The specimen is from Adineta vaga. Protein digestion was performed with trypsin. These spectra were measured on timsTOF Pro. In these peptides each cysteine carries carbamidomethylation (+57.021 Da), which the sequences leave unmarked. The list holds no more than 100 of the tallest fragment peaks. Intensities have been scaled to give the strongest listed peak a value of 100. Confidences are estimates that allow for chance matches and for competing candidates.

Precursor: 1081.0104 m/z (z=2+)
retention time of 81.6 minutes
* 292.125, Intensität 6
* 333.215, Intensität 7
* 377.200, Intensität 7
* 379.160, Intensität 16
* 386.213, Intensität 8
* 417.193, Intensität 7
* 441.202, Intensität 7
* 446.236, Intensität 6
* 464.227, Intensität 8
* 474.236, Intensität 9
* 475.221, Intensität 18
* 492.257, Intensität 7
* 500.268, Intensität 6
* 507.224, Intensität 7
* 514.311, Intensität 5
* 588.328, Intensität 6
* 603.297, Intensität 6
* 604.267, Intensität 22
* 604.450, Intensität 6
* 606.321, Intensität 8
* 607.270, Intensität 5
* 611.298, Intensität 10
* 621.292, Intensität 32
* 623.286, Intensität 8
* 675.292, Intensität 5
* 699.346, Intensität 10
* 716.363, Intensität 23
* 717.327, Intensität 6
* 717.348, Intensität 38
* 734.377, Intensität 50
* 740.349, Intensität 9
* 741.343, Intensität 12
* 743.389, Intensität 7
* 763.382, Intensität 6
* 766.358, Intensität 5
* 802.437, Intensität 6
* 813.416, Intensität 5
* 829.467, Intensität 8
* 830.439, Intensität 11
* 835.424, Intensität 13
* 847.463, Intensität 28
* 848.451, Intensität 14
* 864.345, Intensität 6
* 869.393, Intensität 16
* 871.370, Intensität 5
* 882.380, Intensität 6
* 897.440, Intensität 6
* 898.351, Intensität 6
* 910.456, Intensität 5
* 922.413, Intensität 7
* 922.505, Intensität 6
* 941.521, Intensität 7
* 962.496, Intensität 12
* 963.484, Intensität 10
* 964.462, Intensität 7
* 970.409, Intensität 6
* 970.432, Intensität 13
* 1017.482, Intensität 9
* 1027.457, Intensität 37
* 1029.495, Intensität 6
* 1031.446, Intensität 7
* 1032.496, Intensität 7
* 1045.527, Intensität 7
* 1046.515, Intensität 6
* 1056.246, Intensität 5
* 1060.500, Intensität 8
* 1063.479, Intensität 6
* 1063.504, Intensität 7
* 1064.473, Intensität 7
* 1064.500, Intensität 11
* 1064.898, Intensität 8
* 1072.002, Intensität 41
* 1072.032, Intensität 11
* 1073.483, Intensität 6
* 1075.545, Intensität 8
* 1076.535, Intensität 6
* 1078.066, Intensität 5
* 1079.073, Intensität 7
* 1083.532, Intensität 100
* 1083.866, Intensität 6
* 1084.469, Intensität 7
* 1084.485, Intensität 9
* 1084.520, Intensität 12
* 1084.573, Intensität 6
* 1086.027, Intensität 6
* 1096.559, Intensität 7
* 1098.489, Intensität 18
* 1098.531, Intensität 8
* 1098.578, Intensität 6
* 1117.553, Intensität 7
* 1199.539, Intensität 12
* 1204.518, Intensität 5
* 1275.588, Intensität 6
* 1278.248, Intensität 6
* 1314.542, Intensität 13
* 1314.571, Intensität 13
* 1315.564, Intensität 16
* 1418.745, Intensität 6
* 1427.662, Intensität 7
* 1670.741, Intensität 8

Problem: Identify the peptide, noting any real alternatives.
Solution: QYSLEILDTAGTEEFSAMR, almost certain

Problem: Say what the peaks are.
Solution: 377.20 = y3 +AMR, 464.23 = y4 +S, 611.30 = y5 +F, 740.35 = y6 +E, 869.39 = y7 +E, 970.43 = y8 +T, 1027.46 = y9 +G, 1098.49 = y10 +A, 1199.54 = y11 +T, 1314.57 = y12 +D, 1427.66 = y13 +L, 292.13 = b2 +QY, 379.16 = b3 +S, 492.26 = b4 +L, 621.29 = b5 +E, 734.38 = b6 +I, 847.46 = b7 +L, 962.50 = b8 +D, 474.24 = b4-H2O, 475.22 = b4-NH3, 604.27 = b5-NH3, 716.36 = b6-H2O, 717.35 = b6-NH3, 830.44 = b7-NH3, 1045.53 = b9-H2O, 1046.52 = b9-NH3, 1117.55 = b10-NH3, 1275.59 = b12-NH3, 1072.00 = parent-H2O++, 1315.56 = y12 M+1